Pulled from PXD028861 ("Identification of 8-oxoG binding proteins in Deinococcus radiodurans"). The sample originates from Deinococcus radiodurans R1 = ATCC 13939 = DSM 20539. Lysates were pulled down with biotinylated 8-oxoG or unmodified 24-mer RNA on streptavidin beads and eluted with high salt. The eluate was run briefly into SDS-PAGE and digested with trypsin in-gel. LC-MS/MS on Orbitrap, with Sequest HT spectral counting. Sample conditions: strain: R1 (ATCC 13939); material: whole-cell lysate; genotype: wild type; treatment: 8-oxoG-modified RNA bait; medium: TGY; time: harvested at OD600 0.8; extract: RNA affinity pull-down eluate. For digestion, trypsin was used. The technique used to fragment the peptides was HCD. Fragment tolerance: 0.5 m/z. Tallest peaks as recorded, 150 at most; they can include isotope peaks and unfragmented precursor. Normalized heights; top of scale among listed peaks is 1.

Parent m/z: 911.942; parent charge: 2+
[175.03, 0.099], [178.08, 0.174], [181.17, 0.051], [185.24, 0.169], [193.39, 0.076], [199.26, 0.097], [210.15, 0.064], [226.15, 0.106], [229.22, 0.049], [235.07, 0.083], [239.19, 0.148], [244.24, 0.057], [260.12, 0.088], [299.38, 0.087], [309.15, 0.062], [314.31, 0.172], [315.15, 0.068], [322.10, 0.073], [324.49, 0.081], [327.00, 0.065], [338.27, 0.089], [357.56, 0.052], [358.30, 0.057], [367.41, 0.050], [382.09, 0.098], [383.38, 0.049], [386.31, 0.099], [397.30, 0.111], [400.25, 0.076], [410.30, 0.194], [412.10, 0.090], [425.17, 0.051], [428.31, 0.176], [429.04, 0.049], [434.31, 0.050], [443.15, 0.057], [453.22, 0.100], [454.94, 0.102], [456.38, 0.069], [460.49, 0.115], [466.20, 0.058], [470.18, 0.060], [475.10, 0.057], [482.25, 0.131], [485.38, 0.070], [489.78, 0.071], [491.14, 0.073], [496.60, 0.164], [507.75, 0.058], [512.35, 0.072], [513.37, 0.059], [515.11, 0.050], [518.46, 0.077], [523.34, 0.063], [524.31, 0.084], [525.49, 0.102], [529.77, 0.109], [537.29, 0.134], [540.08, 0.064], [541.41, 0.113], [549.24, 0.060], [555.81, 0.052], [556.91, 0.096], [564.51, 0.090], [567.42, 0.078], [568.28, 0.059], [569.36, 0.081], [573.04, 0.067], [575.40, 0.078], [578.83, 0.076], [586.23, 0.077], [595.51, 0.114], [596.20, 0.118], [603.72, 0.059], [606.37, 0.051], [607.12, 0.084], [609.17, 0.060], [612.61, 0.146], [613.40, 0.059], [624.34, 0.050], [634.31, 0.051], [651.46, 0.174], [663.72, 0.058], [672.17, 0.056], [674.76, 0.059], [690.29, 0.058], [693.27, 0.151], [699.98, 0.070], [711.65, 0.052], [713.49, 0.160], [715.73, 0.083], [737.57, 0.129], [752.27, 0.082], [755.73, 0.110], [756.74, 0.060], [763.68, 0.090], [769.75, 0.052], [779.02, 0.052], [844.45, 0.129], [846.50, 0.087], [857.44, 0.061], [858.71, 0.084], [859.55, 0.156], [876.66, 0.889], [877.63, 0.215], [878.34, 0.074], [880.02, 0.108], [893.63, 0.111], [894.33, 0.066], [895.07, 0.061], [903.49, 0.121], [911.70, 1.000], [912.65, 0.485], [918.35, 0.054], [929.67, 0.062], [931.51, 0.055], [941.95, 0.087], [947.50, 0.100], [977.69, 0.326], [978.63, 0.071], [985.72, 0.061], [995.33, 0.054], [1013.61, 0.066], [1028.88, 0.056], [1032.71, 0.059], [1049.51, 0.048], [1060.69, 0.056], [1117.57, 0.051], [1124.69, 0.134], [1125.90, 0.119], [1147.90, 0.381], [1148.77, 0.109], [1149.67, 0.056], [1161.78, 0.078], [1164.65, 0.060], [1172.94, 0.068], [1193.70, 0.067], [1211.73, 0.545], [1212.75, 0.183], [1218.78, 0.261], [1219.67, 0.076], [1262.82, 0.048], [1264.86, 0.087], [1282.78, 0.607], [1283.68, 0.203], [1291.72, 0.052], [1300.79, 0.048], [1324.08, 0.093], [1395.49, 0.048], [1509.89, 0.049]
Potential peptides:
  LAENLASM[Oxidation]TPQGQQYR [near certain]
Modifications: oxidation on M8; Chemical formula: C76H123N23O27S; Monoisotopic mass: 1821.8679 Da; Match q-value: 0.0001; Protein's organism: Deinococcus radiodurans; Precursor neutral mass: 1821.869 Da; Residues the ladder does not order: L1-A2, P10-Q11, G12-Q14, Y15-R16
Peak identities: y2 +YR (338.27), y5 +GQQ (651.46), y7 +PQ (876.66), y8 +T (977.69), y9 +M[Oxidation] (1124.69), y10 +S (1211.73), y11 +A (1282.78), y13 +NL (1509.89), y13^2+ (755.73), b2 +LA (185.24), b3 +E (314.31), b4 +N (428.31), b5 +L (541.41), b6 +A (612.61), b8 +SM[Oxidation] (846.50), b9 +T (947.50), y7-NH3 (859.55), y10-H2O (1193.70), b4-H2O (410.30), b6-NH3 (595.51), b9-H2O (929.67), y7 isotope (877.63), y8 isotope (978.63), y11 isotope (1283.68)